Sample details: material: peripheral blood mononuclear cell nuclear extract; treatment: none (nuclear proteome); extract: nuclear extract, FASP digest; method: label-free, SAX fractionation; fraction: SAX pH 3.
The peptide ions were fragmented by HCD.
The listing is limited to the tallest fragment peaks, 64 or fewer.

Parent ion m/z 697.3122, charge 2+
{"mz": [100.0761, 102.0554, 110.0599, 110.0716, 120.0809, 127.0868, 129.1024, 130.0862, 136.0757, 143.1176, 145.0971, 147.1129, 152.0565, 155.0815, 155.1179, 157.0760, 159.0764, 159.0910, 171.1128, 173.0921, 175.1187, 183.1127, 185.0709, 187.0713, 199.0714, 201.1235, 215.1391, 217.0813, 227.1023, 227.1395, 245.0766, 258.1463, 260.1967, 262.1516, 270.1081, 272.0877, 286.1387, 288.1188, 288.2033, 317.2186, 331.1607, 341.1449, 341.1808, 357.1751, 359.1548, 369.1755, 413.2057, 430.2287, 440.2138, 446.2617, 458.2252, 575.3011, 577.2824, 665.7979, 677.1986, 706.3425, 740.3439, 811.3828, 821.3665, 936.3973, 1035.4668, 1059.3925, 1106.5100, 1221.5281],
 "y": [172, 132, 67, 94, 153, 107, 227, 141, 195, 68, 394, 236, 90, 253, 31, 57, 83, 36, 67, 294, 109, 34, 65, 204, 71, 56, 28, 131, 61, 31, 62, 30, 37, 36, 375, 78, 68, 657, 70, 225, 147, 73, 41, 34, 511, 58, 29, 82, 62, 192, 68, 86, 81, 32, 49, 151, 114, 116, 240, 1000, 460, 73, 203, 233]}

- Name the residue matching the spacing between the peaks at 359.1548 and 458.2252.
  A gap of 99.0704 fits valine (V), residue mass 99.0684.

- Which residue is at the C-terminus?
  Lysine [K].

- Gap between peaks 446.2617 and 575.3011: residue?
  Measured gap 129.0394 versus residue mass 129.0426: a match to glutamate (E).

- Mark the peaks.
  147.1129 is y1 +K | 260.1967 is y2 +L | 317.2186 is y3 +G | 446.2617 is y4 +E | 575.3011 is y5 +E | 706.3425 is y6 +M | 821.3665 is y7 +D | 936.3973 is y8 +D | 1035.4668 is y9 +V | 1106.5100 is y10 +A | 1221.5281 is y11 +D | 173.0921 is b2 +AT | 288.1188 is b3 +D | 359.1548 is b4 +A | 458.2252 is b5 +V | 129.1024 is y1-H2O | 130.0862 is y1-NH3 | 155.0815 is b2-H2O | 270.1081 is b3-H2O | 341.1449 is b4-H2O | 440.2138 is b5-H2O | 1059.3925 is b10-H2O | 145.0971 is a2 | 331.1607 is a4 | 430.2287 is a5 | 143.1176 is internal AV-CO | 159.0764 is internal DA-CO | 171.1128 is internal AV | 187.0713 is internal DA | 199.0714 is internal TD-H2O | 217.0813 is internal TD | 286.1387 is internal DAV | 102.0554 is imm(E)

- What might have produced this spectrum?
  ATDAVDDMEEGLK (99%)

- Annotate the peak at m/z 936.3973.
  mz=936.3973; ion=y8; description=the last 8 residues (DDMEEGLK), charge 1+

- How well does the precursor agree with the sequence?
  From the calculated m/z, 697.3112, an error of +1.4 ppm follows.

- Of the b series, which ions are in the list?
  b2, b3, b4 and b5.

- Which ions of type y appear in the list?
  y1, y2, y3, y4, y5, y6, y7, y8, y9, y10 and y11.